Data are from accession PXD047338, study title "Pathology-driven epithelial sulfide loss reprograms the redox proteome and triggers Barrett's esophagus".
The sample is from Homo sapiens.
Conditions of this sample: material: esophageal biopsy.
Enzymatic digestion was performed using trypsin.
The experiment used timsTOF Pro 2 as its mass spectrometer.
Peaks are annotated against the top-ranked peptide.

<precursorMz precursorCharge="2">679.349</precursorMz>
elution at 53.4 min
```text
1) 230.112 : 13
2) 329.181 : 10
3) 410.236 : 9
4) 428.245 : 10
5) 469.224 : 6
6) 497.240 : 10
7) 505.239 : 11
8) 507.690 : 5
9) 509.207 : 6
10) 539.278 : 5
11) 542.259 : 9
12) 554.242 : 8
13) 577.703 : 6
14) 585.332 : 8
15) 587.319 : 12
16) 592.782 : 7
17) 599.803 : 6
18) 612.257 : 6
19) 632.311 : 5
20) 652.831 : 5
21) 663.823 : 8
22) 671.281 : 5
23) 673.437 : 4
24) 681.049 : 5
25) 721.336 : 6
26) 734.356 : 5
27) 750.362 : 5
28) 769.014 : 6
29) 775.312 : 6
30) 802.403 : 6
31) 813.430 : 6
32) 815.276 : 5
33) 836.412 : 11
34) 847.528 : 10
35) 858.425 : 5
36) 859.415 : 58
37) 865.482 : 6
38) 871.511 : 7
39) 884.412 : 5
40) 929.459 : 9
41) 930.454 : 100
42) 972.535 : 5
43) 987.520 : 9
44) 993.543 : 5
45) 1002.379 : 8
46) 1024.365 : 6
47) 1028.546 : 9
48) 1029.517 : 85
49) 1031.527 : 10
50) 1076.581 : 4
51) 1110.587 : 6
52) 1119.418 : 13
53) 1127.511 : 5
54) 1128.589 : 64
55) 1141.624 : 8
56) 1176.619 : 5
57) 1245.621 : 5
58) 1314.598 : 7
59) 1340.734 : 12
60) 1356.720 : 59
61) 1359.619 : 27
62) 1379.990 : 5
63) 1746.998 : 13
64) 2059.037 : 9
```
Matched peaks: b2 = 230.11, b3 = 329.18, b4-H2O = 410.24, b4 = 428.25, b6-NH3 = 539.28, y6 = 802.40, y7 = 859.42, y8 = 930.45, y9 = 1029.52, y10-H2O = 1110.59, y10 = 1128.59
What it could be: {"TQVVAGTN(deam)YYIK": "80%"}